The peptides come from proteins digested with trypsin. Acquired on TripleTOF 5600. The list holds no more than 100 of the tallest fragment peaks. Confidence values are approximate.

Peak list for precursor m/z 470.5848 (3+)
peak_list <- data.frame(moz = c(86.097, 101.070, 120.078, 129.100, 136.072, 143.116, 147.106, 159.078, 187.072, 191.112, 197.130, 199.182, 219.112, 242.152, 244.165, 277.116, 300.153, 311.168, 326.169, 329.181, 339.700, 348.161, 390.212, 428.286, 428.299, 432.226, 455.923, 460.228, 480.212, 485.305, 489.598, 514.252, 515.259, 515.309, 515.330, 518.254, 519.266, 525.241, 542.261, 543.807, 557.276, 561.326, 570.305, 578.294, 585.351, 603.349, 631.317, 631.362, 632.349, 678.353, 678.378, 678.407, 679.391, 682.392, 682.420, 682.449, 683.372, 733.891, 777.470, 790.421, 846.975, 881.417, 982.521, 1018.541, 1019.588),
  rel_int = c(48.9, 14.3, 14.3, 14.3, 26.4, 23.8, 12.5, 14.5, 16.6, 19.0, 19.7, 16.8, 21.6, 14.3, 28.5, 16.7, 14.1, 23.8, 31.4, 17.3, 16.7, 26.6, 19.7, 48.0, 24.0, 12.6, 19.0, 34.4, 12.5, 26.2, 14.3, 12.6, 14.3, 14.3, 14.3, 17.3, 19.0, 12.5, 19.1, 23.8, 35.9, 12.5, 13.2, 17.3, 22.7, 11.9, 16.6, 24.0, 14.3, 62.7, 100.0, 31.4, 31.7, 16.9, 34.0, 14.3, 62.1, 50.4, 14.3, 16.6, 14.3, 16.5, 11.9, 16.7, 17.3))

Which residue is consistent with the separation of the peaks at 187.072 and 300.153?
The gap comes to 113.081. The residue that fits is leucine or isoleucine (L/I), residue mass 113.084.

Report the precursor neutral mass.
It comes to 1408.733 Da, via (m/z − 1.00728) × 3.

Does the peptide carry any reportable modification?
No reportable modification.

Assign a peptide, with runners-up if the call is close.
GELQNWPDLLPK
Certainty: high
Close rivals: none found

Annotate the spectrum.
86.10: imm L/I | 682.42: y6 | 244.17: y2 | 585.35: y5 | 542.26: b5 | 187.07: b2 | 159.08: a2 | 101.07: imm Q | 300.15: b3 | 525.24: b5-NH3 | 603.35: y10-H2O++ | 982.52: y8

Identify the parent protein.
Transportin-1 (TNPO1, Q92973), residues 129 to 140.